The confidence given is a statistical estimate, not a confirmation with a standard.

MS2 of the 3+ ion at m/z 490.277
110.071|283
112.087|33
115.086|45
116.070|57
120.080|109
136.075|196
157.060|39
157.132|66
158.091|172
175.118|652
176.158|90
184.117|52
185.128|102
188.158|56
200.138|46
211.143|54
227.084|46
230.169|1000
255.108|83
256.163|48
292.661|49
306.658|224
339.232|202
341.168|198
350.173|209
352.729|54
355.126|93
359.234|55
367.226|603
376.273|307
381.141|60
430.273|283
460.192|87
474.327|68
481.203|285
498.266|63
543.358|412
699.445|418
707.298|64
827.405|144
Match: (tmt)-HMNSAGVLAALR
Chance of being right: 0.99
PTMs: a TMT 6/10/11-plex tag on the N-terminus
Formula: C60[13C]4H110N19[15N]O17S
Matched intensity: 73%
Bonds covered: 10 of 11
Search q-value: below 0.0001
Observed mass: 1467.809 Da
Ions assigned:
imm. H	110.071
imm. R-17	112.087
int. LA-28	157.132
y1-17	158.091
y1	175.118
b1(2+)	184.117
int. LA	185.128
tag ion	230.169
int. LAA	256.163
b3(2+)	306.658
a1	339.232
b4-18(2+)	341.168
b4(2+)	350.173
y3	359.234
b1	367.226
y4	430.273
b2	498.266
y5	543.358
y7	699.445
b6	827.405

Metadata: Species listed for the study: Mus musculus and Rattus norvegicus. The protein sample was treated with trypsin for digestion. The measurements were made on Q Exactive HF.